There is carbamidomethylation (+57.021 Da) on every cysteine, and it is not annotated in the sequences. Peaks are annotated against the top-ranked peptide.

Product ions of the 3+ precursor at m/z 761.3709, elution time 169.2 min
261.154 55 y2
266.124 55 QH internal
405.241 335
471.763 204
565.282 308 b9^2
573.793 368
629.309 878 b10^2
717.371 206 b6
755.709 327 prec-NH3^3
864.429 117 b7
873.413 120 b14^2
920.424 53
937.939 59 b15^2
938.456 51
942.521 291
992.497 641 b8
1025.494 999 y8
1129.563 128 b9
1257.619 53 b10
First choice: RLDANFFQHQPYLDEFNK (confidence 90%)
Mods: none
Error: -0.3 ppm
Cleavages seen: 8 of 17
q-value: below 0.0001
Protein: Methionine ABC transporter, periplasmic binding protein (metQ, Q88RL7)
Position in protein: 67-84
Protein's organism: Pseudomonas putida
Neutral mass: 2281.091 Da

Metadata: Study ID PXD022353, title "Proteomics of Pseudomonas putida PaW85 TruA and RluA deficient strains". The material is from Pseudomonas putida KT2440. Sample details: strain: PaW85 (KT2440 isogenic); material: whole cells; genotype: wild type; medium: M9 glucose + casamino acids; time: mid-log phase. The protease here was trypsin. Spectra from LTQ Orbitrap XL.